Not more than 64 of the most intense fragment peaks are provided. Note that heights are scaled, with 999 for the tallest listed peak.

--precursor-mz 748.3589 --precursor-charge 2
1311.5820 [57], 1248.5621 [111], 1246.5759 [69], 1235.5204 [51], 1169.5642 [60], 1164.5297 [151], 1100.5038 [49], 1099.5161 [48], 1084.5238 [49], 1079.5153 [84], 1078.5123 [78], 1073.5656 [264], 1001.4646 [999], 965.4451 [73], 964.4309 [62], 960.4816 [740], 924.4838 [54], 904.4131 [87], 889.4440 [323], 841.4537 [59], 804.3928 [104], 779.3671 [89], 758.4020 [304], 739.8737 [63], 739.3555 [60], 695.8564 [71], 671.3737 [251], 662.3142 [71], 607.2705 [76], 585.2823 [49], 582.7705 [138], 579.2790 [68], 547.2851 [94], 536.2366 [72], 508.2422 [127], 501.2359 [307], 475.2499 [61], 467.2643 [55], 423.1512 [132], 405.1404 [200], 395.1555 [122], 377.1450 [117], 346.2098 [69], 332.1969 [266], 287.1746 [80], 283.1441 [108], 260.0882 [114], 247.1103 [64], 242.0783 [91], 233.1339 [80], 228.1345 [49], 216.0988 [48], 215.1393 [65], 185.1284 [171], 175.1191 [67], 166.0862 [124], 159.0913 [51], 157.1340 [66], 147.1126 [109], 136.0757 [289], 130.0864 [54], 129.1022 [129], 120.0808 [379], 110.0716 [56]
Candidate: LAFYPNQDGDSLR [90%]
PTMs: none; Chemical formula: C66H98N18O22; Monoisotopic mass: 1494.7103 Da; Share of listed intensity explained: 39%; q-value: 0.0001; Neutral mass: 1494.703 Da
Identified fragments: y9 at 1001.4646, immonium F at 120.0808, y9 2+ at 501.2359, immonium Y at 136.0757, b3 at 332.1969, b2 at 185.1284, y10 at 1164.5297, y10 2+ at 582.7705, internal GDS at 260.0882, y5 at 547.2851, internal GDS-H2O at 242.0783, y8 at 904.4131, y6 at 662.3142, y1 at 175.1191, a2 at 157.1340, parent-H2O 2+ at 739.3555

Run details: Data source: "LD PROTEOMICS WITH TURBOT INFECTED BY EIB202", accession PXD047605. The sample derives from Scophthalmus maximus. Recorded for this sample: material: liver lipid droplets; time: 48 hours post-injection; treatment: PBS injection (control). Digested with trypsin. Instrument: Q Exactive HF (fragmentation by HCD).